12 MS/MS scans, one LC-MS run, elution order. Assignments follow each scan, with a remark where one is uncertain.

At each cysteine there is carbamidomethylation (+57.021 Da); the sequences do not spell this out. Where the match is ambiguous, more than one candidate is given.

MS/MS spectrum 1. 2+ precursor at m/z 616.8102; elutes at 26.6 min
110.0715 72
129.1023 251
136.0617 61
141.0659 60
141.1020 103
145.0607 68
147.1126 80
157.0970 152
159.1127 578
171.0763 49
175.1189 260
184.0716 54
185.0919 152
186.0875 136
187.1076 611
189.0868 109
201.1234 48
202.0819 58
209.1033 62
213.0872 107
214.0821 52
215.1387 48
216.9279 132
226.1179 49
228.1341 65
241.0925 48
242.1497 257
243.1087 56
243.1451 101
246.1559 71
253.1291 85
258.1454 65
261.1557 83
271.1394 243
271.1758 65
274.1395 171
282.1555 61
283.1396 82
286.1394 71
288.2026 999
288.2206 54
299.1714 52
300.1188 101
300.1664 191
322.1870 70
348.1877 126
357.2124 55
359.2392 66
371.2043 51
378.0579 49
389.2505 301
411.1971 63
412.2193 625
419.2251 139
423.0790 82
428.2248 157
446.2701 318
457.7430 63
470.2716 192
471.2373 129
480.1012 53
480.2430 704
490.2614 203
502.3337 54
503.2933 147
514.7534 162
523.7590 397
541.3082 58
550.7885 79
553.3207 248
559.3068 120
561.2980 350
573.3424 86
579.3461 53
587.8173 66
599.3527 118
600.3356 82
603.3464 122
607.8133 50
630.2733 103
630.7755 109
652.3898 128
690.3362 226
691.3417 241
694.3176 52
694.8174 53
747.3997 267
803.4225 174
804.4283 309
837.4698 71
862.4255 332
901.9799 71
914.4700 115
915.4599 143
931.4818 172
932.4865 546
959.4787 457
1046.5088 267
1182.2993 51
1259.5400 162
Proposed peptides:
#1 SVSPDGSLAASGGK - 99%
Calculated mass: 1231.6044 Da
Intensity explained: 35%
Taxon: Phaffia rhodozyma
Measured neutral mass: 1231.606 Da
Labelled peaks: y1-H2O 129.10; y1 147.11; a2 159.11; internal-SGG-H2O 184.07; b2 187.11; internal-SGG 202.08; y3-H2O 243.15; internal-GSL 258.15; y3 261.16; b3 274.14; internal-SPD 300.12; y4 348.19; y5 419.23; y11-H2O²⁺ 471.24; y11²⁺ 480.24; y6 490.26; y12-H2O²⁺ 514.75; y12²⁺ 523.76; y7 603.35; b7 630.27; y9 747.40; y10 862.43; y11 959.48; y12 1046.51

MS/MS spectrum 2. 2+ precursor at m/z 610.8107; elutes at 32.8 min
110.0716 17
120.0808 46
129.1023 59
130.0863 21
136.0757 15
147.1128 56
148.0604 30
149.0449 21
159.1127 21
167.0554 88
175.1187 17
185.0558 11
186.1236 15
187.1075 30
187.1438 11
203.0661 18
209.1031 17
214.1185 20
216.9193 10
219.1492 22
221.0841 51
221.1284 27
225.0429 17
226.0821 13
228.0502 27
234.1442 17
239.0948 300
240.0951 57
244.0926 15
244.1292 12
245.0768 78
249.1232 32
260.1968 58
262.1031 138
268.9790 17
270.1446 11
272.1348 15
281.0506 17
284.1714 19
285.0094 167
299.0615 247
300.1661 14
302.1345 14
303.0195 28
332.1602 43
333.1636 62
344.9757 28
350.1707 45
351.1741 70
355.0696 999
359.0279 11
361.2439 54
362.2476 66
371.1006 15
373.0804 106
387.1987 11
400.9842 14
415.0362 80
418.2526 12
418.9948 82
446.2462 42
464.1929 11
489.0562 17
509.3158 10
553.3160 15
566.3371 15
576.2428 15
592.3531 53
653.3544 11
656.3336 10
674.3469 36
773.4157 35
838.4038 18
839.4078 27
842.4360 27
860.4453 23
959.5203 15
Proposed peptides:
#1 GK(gg)SSSIVSVNE - 90%
Calculated mass: 1219.6044 Da
Intensity explained: 11%
Taxon: Phaffia rhodozyma
Measured neutral mass: 1219.607 Da
Labelled peaks: y1 148.06; y2-H2O 244.09; y2-NH3 245.08; y2 262.10; b2 300.17; b3 387.20; b6-H2O 656.33; b6 674.35; b7 773.42; b8-H2O 842.44; b8 860.45; b9 959.52

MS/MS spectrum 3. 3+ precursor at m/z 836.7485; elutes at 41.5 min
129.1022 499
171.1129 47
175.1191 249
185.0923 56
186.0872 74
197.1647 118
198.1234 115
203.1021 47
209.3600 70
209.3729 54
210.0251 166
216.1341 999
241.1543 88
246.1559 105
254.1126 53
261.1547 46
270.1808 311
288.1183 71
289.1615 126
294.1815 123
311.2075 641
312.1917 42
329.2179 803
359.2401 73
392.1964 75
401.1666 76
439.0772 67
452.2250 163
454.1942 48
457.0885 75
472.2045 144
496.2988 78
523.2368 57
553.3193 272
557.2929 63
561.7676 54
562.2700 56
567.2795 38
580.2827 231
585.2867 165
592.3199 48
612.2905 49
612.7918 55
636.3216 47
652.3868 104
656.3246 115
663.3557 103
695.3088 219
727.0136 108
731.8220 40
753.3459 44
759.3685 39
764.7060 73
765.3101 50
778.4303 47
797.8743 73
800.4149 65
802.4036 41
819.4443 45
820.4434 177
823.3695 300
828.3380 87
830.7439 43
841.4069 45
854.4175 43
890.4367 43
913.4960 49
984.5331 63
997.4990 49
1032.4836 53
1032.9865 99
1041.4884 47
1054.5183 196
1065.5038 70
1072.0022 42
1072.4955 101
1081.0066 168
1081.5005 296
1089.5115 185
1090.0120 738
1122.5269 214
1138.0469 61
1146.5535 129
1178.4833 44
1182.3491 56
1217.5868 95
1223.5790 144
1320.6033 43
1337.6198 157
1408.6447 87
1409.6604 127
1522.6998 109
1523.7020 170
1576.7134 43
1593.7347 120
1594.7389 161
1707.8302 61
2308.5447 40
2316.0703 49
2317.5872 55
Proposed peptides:
#1 SKLPSSEALANANTGK(gg)QDQYNR selected as M+2 - 98%
Calculated mass: 2505.2208 Da
Intensity explained: 60%
Taxon: Phaffia rhodozyma
Measured neutral mass: 2507.224 Da (M+2 peak)
Labelled peaks: y1 175.12; internal-PS 185.09; internal-AN 186.09; b2-H2O 198.12; b2 216.13; internal-SEA 288.12; y2 289.16; b3-H2O 311.21; b3-NH3 312.19; b3 329.22; b8-NH3²⁺ 392.20; internal-PSSE 401.17; y3 452.23; internal-PSSEA 472.20; y8²⁺ 561.77; y4-H2O 562.27; y4 580.28; internal-PSSEAL 585.29; y9²⁺ 612.29; y9²⁺ 13C 612.79; y5 695.31; y12-NH3²⁺ 753.35; b8 800.41; y6 823.37; b9 913.50; b10 984.53; y7 1065.50; y19-NH3²⁺ 1081.01; y19-NH3²⁺ 13C 1081.50; y19²⁺ 1089.51; y19²⁺ 13C 1090.01; y8 1122.53; y9 1223.58; y10-NH3 1320.60; y10 1337.62; y11 1408.64; y12 1522.70; y12 13C 1523.70; y13-NH3 1576.71; y13 1593.73; y13 13C 1594.74

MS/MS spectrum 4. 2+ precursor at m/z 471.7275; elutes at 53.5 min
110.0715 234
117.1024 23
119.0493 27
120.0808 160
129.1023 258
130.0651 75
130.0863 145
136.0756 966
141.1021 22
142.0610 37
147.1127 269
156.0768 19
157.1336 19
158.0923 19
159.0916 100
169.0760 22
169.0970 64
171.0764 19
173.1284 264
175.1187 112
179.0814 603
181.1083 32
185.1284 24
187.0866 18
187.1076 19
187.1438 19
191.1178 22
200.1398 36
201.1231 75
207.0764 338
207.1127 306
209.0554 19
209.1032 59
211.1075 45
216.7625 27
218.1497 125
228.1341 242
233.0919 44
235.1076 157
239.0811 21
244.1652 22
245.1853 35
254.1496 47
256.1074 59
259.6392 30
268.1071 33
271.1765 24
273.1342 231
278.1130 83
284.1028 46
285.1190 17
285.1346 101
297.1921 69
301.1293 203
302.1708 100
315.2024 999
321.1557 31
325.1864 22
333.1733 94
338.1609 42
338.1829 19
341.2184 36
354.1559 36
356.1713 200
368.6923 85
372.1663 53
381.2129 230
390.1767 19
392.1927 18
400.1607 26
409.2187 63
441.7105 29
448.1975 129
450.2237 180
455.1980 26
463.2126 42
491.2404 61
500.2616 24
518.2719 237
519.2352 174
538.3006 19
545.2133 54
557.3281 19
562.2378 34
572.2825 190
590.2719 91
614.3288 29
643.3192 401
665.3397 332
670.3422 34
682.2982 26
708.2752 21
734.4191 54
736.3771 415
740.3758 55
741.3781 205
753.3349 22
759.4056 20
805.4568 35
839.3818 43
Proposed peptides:
#1 (carb)-YAFHYAK - 85%
Calculated mass: 941.4396 Da
Intensity explained: 57%
Taxon: Phaffia rhodozyma
Measured neutral mass: 941.440 Da
Labelled peaks: imm(H) 110.07; imm(F) 120.08; y1-H2O 129.10; y1-NH3 130.09; imm(Y) 136.08; y1 147.11; a1 179.08; y2-H2O 200.14; y2-NH3 201.12; b1 207.08; internal-YA-CO 207.11; y2 218.15; internal-YA 235.11; y4²⁺ 259.64; internal-HY-CO 273.13; b2 278.11; internal-FH 285.13; internal-HY 301.13; y5²⁺ 333.17; internal-AFH 356.17; y6²⁺ 368.69; internal-HYA 372.17; y3 381.21; internal-FHY 448.20; precursor-NH3²⁺ 463.21; y4-H2O 500.26; y4 518.27; internal-AFHY 519.24; b4 562.24; y5 665.34; y6 736.38

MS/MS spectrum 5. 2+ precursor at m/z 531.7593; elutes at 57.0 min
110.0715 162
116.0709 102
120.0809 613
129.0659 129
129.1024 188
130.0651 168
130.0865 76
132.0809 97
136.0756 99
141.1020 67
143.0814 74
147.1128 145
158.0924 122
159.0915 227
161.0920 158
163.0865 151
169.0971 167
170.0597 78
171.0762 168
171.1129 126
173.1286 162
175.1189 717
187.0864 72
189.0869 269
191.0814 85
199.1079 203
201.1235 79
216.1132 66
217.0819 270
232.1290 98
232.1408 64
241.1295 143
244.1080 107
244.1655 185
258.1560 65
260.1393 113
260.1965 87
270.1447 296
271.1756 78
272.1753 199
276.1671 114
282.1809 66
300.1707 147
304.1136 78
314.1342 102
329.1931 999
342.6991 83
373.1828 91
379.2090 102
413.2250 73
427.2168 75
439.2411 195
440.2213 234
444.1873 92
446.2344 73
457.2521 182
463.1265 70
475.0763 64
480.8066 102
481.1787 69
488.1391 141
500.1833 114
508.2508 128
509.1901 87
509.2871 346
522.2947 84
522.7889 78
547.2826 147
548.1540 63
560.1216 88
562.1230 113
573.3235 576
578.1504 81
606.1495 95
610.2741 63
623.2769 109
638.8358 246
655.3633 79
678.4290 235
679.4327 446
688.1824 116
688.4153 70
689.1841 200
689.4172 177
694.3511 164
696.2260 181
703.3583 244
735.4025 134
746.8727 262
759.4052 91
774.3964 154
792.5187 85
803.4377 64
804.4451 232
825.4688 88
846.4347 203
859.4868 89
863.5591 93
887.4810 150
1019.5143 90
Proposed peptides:
#1 TN(deam)SWPSELK - 75%
Measured neutral mass: 1061.504 Da
Labelled peaks: y1-H2O 129.10; y1-NH3 130.09; y1 147.11; imm(W) 159.09; a2 189.09; b2 217.08; y2 260.20; b3 304.11; y5 573.32; y6 759.41; y7 846.43

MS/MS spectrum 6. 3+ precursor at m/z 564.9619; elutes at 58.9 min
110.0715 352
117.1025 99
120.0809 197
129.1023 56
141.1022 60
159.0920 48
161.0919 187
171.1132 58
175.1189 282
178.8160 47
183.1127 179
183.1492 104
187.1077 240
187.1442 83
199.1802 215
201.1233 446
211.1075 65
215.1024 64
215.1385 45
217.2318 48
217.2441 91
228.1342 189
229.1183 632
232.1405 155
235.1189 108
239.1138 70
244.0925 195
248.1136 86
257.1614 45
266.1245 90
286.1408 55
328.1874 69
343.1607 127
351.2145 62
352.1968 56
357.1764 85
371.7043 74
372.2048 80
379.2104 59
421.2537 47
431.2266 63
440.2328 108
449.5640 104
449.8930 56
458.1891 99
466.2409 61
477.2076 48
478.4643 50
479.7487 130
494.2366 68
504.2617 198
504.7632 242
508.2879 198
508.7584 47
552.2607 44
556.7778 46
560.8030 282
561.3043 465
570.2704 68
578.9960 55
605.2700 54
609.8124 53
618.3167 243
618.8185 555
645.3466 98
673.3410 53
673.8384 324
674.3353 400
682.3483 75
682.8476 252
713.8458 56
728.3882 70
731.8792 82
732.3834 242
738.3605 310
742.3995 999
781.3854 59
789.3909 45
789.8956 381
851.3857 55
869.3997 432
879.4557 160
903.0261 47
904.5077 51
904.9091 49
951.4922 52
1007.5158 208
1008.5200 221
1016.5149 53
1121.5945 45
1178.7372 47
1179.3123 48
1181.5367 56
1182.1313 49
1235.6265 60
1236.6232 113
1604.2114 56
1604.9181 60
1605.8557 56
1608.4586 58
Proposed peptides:
#1 IDVQDIGAHPHSFVR selected as M+2 - 99%
Calculated mass: 1689.8587 Da
Intensity explained: 63%
Measured neutral mass: 1691.864 Da (M+2 peak)
Labelled peaks: imm(H) 110.07; imm(F) 120.08; y1 175.12; a2 201.12; b2-H2O 211.11; b2 229.12; y2-NH3 257.16; internal-GAH 266.12; internal-DIG 286.14; b3 328.19; internal-DVQ 343.16; internal-QDI 357.18; y6²⁺ 371.70; y6²⁺ 13C 372.20; internal-IGAH 379.21; y3 421.25; y7-H2O²⁺ 431.23; y7²⁺ 440.23; internal-DVQD 458.19; y9²⁺ 504.26; y9²⁺ 13C 504.76; y4 508.29; y10²⁺ 560.80; y10²⁺ 13C 561.30; y11²⁺ 618.32; y11²⁺ 13C 618.82; y5 645.35; y12-H2O²⁺ 673.34; y12-NH3²⁺ 673.84; y12-NH3²⁺ 13C 674.34; y12²⁺ 682.35; y12²⁺ 13C 682.85; y13²⁺ 731.88; y13²⁺ 13C 732.38; y6 742.40; y14²⁺ 789.39; y14²⁺ 13C 789.90; y7 879.46; y9 1007.52; y9 13C 1008.52; y11 1235.63; y11 13C 1236.62

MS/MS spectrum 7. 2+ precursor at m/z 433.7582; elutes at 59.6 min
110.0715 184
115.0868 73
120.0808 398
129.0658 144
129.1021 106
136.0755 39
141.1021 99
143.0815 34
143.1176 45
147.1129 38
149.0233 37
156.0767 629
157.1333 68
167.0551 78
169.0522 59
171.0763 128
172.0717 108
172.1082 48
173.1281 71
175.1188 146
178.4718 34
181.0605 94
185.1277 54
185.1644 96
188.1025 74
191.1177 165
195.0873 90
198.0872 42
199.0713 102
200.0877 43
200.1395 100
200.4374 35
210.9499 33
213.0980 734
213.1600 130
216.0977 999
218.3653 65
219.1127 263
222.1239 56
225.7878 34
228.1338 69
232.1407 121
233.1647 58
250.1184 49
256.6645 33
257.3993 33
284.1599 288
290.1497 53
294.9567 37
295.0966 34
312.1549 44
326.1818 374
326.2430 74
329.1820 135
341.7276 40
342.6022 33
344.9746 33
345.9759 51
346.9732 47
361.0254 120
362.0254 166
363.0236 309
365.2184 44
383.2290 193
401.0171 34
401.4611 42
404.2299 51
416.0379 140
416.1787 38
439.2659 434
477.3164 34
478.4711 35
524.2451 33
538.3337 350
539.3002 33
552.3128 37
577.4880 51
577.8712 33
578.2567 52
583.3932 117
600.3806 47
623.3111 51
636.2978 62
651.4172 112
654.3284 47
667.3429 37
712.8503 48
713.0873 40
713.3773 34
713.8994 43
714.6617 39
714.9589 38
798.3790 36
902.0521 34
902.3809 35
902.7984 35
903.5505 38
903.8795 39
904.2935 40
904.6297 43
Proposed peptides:
#1 TNIVLLGH - 99%
Calculated mass: 865.5022 Da
Intensity explained: 45%
Taxon: Phaffia rhodozyma
Measured neutral mass: 865.502 Da
Labelled peaks: imm(H) 110.07; y1 156.08; internal-IV-CO 185.16; a2 188.10; y2-H2O 195.09; b2-H2O 198.09; b2-NH3 199.07; internal-NI-CO 200.14; y2 213.10; internal-IV 213.16; b2 216.10; internal-NI 228.13; b3-NH3 312.15; y3 326.18; internal-IVL 326.24; b3 329.18; y4 439.27; y5 538.33; y6 651.42

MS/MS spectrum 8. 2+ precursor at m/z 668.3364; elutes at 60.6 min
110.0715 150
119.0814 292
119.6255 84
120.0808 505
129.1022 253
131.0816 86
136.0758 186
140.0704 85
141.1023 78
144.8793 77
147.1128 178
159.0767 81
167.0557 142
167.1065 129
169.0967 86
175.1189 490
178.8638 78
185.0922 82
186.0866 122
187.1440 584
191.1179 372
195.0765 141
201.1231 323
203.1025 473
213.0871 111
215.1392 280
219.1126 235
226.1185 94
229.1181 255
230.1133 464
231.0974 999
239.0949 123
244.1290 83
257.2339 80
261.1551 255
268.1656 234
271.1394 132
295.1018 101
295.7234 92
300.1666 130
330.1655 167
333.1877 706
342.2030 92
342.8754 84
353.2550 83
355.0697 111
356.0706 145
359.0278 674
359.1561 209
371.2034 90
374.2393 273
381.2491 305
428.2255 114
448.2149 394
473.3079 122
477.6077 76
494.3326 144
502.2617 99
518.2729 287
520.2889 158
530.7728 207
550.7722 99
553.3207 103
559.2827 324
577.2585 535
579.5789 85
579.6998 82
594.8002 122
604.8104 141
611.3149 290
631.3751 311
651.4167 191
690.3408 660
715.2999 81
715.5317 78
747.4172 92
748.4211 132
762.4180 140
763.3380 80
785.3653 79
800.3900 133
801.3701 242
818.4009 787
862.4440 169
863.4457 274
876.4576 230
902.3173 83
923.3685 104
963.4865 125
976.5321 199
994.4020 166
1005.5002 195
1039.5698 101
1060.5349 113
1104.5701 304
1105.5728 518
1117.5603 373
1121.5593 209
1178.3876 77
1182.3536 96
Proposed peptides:
#1 TEVENMSAVLNK selected as M+1 - 99%
Calculated mass: 1333.6548 Da
Intensity explained: 22%
Taxon: Phaffia rhodozyma
Measured neutral mass: 1334.658 Da (M+1 peak)
Labelled peaks: y1-H2O 129.10; y1 147.11; a2 203.10; b2-H2O 213.09; b2 231.10; y2-NH3 244.13; y2 261.16; b3 330.17; y3 374.24; y4 473.31; y6 631.38; y7 762.42; y8 876.46; y9 1005.50; y10 1104.57; y10 13C 1105.57

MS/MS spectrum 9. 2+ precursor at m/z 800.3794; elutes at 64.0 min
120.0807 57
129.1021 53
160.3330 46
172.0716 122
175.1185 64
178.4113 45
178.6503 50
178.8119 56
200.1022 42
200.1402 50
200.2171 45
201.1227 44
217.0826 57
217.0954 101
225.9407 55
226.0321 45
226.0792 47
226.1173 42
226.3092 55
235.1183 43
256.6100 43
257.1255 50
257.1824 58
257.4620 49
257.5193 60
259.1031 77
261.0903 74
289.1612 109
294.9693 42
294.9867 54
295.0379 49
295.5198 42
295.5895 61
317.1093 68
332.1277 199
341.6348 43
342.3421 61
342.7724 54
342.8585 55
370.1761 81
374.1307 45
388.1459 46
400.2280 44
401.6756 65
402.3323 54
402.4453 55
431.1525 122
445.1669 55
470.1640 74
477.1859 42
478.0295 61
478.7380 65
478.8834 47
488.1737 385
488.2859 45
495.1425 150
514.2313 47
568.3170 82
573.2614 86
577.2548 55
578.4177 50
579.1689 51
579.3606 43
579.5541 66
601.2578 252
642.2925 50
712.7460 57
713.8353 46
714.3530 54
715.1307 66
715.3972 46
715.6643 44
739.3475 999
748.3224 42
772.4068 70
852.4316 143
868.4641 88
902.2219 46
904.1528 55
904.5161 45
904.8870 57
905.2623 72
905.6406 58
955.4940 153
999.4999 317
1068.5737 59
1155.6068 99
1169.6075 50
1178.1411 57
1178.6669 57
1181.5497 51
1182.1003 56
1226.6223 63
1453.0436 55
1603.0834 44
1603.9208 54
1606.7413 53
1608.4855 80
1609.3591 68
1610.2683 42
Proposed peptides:
#1 (carb)-GASDGGIFIPHSENR - 90%
Calculated mass: 1598.7437 Da
Intensity explained: 39%
Taxon: Phaffia rhodozyma
Measured neutral mass: 1598.744 Da
Labelled peaks: imm(F) 120.08; b2 172.07; y1 175.12; b3 259.10; y2 289.16; internal-SDGG 317.11; b4 374.13; b5 431.15; b6-H2O 470.16; b6 488.17; a7 573.26; b7 601.26; y5 642.29; y6 739.35; b8 748.32; y7 852.43; y8 999.50; y10 1169.61; y11 1226.62

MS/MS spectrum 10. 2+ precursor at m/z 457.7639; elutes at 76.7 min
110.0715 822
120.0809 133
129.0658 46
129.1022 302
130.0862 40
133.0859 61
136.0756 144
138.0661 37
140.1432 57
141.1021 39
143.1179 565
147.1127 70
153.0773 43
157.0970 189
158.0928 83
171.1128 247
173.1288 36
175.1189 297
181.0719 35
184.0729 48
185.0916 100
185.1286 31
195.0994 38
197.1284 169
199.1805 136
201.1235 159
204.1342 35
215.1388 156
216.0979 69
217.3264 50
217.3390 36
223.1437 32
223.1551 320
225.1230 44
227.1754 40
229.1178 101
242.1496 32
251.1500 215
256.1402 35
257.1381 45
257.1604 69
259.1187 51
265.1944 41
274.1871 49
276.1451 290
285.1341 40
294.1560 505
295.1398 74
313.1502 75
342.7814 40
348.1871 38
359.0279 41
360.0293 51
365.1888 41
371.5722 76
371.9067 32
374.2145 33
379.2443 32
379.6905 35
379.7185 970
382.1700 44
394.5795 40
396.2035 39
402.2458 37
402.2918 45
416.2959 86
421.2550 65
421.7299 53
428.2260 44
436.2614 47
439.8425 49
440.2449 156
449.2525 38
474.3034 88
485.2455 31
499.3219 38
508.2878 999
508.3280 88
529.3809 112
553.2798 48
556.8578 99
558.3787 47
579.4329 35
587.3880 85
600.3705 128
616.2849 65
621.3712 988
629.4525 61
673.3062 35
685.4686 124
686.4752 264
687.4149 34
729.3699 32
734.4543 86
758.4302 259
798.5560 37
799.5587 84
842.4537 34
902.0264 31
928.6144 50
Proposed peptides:
#1 GVHISFVR - 99%
Calculated mass: 913.5134 Da
Intensity explained: 55%
Taxon: Phaffia rhodozyma
Measured neutral mass: 913.513 Da
Labelled peaks: imm(H) 110.07; imm(F) 120.08; a2 129.10; b2 157.10; y1-NH3 158.09; internal-IS-CO 173.13; y1 175.12; internal-IS 201.12; internal-HI-CO 223.16; internal-HI 251.15; y2-NH3 257.16; y2 274.19; b3-H2O 276.15; b3 294.16; y6²⁺ 379.72; y3 421.26; precursor-NH3²⁺ 449.25; y4 508.29; y5 621.37; y6 758.43

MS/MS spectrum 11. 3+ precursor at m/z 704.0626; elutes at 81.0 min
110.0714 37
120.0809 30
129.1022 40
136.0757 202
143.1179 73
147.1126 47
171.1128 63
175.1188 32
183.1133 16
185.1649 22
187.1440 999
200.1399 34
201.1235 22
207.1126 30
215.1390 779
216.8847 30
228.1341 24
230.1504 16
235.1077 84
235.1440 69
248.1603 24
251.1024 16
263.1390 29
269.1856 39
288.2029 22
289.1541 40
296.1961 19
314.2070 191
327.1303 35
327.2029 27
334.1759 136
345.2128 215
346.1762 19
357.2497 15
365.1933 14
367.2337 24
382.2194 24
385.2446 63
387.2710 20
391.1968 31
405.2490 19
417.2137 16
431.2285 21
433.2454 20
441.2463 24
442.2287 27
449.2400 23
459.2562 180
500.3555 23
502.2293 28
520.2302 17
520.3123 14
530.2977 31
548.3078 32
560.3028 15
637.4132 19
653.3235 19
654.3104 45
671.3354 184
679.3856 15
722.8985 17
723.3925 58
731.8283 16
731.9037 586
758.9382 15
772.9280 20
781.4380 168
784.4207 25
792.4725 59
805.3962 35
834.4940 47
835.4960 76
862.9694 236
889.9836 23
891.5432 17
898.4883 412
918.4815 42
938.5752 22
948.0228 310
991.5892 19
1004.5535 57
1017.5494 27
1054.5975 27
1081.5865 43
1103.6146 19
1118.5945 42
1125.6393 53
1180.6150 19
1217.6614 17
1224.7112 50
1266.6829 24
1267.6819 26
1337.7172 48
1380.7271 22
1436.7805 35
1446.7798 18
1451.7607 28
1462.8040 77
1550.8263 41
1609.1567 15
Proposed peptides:
#1 TLVAYVPQRPSLLPDNPTK selected as M+1 - 99%
Calculated mass: 2108.1630 Da
Intensity explained: 80%
Taxon: Phaffia rhodozyma
Measured neutral mass: 2109.166 Da (M+1 peak)
Labelled peaks: y1-H2O 129.10; imm(Y) 136.08; internal-VA-CO 143.12; y1 147.11; internal-VA 171.11; internal-SL-H2O 183.11; a2 187.14; internal-SL 201.12; internal-AY-CO 207.11; b2 215.14; y2-H2O 230.15; internal-AY 235.11; internal-YV-CO 235.14; y2 248.16; internal-YV 263.14; b3-H2O 296.20; b3 314.21; internal-PDN 327.13; y3-H2O 327.20; internal-VAY 334.18; y3 345.21; a4 357.25; b4-H2O 367.23; internal-PQR 382.22; b4 385.24; internal-AYVP 431.23; internal-VAYV 433.25; y4-H2O 441.25; y4-NH3 442.23; y4 459.26; a5 520.31; b5-H2O 530.30; b5 548.31; y6-H2O 653.32; y6-NH3 654.31; y6 671.34; internal-PQRPSL 679.39; y13-H2O²⁺ 722.90; y13-NH3²⁺ 723.39; y13²⁺ 731.90; y14-NH3²⁺ 772.93; y14²⁺ 781.44; y7 784.42; y15²⁺ 862.97; y16²⁺ 898.49; y17²⁺ 948.02; y10 1081.59; b10 1125.64; y13 1462.80

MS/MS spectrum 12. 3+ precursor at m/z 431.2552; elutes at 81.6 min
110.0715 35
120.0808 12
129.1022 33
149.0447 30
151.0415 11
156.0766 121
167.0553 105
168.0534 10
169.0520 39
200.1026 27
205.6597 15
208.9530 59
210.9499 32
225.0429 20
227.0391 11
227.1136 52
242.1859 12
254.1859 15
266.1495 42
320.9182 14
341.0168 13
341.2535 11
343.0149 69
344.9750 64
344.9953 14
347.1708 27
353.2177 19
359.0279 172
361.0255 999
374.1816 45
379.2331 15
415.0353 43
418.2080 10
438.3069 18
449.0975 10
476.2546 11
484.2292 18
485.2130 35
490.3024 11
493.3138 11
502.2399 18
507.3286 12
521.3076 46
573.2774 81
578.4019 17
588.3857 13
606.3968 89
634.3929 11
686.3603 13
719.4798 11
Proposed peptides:
#1 LKVPPAIAQFAH - 99%
Calculated mass: 1290.7448 Da
Intensity explained: 28%
Taxon: Phaffia rhodozyma
Measured neutral mass: 1290.744 Da
Labelled peaks: imm(H) 110.07; imm(F) 120.08; y1 156.08; y2 227.11; b2 242.19; internal-PPA 266.15; b3 341.25; internal-AQF 347.17; internal-PAIA 353.22; y3 374.18; internal-PPAI 379.23; internal-AQFA 418.21; b4 438.31; y9²⁺ 476.25; y4-H2O 484.23; y4-NH3 485.21; y4 502.24; y5 573.28; a6 578.40; b6-H2O 588.39; b6 606.40; y6 686.36; b7 719.48

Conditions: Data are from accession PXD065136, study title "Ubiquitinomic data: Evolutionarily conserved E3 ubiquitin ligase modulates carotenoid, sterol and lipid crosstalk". Sample species: Phaffia rhodozyma. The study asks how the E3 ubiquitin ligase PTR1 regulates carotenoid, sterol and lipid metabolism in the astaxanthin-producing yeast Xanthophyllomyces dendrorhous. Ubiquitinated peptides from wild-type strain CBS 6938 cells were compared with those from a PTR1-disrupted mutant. The proteins had been digested by trypsin. Spectra from Q Exactive HF-X, fragmentation method HCD.